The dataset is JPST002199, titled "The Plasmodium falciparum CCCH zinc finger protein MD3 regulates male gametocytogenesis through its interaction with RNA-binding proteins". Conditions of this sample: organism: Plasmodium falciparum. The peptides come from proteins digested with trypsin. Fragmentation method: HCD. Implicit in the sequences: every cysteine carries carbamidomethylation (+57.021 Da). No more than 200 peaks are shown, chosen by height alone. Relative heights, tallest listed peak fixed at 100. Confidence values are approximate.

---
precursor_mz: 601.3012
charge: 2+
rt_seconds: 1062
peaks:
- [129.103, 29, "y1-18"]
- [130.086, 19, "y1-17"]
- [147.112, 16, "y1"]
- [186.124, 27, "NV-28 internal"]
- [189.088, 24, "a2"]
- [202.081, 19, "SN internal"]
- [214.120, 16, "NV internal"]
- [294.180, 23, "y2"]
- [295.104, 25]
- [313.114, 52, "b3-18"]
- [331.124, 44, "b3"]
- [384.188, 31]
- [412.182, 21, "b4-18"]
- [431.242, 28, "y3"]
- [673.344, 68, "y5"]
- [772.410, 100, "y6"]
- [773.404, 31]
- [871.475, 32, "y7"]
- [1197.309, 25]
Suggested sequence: ESNVVNQHFK - 99%
Modified residues: none
Precursor mass error: -0.7 ppm
Bond coverage: 6 of 9
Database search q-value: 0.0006
Observed mass: 1200.588 Da